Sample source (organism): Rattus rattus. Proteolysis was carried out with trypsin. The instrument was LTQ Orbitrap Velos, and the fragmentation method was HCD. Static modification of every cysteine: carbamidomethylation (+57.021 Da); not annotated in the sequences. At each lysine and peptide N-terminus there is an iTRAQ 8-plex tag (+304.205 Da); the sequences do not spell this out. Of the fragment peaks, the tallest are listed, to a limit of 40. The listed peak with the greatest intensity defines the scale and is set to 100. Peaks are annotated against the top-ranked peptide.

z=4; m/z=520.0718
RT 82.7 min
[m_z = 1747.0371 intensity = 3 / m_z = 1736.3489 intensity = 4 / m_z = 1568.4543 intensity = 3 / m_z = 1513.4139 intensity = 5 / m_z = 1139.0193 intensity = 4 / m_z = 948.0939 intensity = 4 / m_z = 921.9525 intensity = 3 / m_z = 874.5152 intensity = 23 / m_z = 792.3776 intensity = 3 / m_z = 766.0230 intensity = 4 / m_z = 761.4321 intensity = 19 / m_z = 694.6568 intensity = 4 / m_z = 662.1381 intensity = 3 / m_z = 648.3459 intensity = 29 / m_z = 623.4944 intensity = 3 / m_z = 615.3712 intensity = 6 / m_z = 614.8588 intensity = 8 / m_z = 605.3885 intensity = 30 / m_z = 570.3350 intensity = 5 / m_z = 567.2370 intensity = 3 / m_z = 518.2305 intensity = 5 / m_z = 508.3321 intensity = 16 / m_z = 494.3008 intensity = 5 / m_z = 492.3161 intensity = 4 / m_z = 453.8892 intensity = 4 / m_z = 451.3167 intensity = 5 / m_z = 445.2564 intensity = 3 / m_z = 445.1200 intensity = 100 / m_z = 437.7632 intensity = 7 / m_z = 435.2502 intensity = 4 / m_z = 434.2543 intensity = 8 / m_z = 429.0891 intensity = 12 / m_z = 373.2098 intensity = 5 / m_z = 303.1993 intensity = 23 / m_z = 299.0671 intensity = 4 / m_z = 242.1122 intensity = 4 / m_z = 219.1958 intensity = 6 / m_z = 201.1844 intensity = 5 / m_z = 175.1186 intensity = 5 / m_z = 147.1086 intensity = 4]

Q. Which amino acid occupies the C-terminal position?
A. It is lysine (K).

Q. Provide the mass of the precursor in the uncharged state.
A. 2076.258 Da, obtained as 4 × (m/z − 1.00728).

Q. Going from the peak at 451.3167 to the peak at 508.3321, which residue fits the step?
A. A difference of 57.0154 is observed; it matches glycine (G), residue mass 57.0215.

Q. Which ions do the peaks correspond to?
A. 451.3167 [y_1], 508.3321 [y_2], 605.3885 [y_3], 303.1993 [y_3^2], 434.2543 [b_1], 648.3459 [b_3], 761.4321 [b_4], 874.5152 [b_5], 373.2098 [int. ISTA], 435.2502 [b_1 M+1]

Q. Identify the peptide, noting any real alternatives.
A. EVDILISTALIPGK
Conf.: almost certain

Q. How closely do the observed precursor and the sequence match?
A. Referenced to the computed m/z of 520.0737, the error is -3.6 ppm.